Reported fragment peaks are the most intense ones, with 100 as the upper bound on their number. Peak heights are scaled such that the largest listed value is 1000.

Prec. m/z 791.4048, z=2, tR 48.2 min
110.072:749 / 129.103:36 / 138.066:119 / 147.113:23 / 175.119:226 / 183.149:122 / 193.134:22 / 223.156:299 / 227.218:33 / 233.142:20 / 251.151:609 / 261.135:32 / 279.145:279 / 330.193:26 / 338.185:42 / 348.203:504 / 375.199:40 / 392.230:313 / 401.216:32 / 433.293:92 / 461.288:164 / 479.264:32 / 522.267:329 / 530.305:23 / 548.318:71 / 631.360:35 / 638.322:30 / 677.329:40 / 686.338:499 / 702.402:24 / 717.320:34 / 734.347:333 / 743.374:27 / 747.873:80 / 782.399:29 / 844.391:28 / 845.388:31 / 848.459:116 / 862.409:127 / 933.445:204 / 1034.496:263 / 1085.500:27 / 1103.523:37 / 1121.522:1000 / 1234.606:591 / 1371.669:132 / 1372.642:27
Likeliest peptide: PIHLSTAQPDFAER (confident, 99%)
Modifications: none
Chemical formula: C70H108N20O22
Matched intensity: 86%
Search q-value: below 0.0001
Taxon: Paracoccus denitrificans
Identified fragments: 110.072 imm. H, 175.119 y1, 183.149 a2, 193.134 b2-18, 223.156 internal-IH-28, 251.151 internal-IH, 330.193 b3-18, 338.185 internal-HLS, 348.203 b3, 375.199 y3, 433.293 a4, 461.288 b4, 522.267 y4, 530.305 b5-18, 548.318 b5, 631.360 b6-18, 677.329 y12-18^2, 686.338 y12^2, 717.320 y6-17, 734.347 y6, 782.399 precursor-18^2, 844.391 y7-18, 845.388 y7-17, 848.459 b8, 862.409 y7, 933.445 y8, 1034.496 y9, 1103.523 y10-18, 1121.522 y10, 1234.606 y11, 1371.669 y12

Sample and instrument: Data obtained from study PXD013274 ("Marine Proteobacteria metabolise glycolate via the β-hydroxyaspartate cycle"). The origin of the sample is Paracoccus denitrificans PD1222. Recorded for this sample: strain: PD1222; material: cells; time: mid-exponential phase; extract: SDS lysate, tryptic peptides (SP3). Enzyme: trypsin. The instrument was Q Exactive.